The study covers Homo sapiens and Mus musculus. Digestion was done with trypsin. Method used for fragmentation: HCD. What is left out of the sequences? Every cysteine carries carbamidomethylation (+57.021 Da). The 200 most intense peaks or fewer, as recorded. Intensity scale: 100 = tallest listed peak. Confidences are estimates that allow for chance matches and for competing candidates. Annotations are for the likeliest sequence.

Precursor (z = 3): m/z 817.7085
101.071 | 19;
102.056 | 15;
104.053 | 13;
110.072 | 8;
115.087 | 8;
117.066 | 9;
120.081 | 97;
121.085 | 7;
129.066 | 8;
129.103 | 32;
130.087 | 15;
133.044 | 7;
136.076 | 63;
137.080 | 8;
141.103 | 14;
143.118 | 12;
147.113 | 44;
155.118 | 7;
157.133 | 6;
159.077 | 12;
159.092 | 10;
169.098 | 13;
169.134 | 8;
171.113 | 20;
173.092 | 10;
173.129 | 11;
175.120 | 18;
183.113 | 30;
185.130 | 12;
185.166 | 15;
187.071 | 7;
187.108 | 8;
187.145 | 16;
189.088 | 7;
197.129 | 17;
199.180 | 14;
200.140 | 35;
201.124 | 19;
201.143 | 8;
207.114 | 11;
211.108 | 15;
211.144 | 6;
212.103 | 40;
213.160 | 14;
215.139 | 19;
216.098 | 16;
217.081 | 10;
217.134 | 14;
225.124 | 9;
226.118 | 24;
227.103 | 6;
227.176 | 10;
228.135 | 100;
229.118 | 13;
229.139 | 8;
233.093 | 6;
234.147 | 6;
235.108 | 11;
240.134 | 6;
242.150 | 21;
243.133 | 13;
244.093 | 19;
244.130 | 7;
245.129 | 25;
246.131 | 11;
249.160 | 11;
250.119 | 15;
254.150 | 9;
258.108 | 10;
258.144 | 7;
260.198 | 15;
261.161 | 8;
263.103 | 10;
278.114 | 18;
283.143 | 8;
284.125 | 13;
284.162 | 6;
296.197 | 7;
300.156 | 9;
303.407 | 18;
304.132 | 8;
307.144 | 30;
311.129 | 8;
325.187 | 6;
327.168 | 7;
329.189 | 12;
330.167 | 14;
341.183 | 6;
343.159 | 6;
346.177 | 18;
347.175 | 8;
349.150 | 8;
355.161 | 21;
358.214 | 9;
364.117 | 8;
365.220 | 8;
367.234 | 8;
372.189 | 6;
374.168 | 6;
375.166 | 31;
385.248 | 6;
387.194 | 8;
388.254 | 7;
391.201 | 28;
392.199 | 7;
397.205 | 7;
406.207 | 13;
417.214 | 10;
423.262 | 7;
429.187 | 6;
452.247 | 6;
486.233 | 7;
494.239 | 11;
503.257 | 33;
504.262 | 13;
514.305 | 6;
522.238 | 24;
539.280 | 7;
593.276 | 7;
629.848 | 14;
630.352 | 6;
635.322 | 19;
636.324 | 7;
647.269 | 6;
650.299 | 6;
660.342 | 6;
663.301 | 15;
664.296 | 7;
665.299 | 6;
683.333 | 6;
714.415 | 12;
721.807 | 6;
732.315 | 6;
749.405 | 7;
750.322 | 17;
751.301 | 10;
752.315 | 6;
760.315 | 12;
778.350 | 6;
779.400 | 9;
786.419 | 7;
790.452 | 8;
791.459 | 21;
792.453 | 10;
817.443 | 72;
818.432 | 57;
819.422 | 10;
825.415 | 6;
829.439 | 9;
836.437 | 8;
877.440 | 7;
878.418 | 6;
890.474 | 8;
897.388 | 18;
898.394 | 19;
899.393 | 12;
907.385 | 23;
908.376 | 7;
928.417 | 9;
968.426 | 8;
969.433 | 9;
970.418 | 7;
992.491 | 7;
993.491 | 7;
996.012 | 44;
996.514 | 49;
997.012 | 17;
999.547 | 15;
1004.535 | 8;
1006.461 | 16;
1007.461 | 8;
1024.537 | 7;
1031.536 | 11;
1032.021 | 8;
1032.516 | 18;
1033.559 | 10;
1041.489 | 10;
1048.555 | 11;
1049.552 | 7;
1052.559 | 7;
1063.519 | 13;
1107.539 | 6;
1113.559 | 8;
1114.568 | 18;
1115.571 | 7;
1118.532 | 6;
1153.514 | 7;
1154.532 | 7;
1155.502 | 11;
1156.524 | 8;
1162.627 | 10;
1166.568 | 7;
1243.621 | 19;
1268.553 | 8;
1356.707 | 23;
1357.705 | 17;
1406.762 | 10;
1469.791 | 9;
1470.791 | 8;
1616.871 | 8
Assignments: [(101.07, "imm Q"), (102.06, "imm E"), (104.05, "imm M"), (120.08, "imm F"), (121.09, "imm F iso1"), (129.10, "y1-H2O+"), (130.09, "y1-NH3+"), (133.04, "imm C(cam)"), (147.11, "y1+"), (189.09, "a2+"), (217.08, "b2+"), (307.14, "y2+"), (364.12, "b3+"), (406.21, "y3+"), (663.30, "y5+"), (760.32, "b7+"), (778.35, "y6+"), (907.39, "y7+"), (928.42, "b9+"), (1006.46, "y8+"), (1007.46, "y8+ iso1"), (1041.49, "b10+"), (1153.51, "y9+"), (1268.55, "y10+")]
Ranking:
- DTM[Oxidation]PADLPAIAADFVEDQEVCK (prob. 80%)
- DTMP[Oxidation]ADLPAIAADFVEDQEVCK (prob. 10%)
Organism: Mus musculus | Measured neutral mass: 2450.104 Da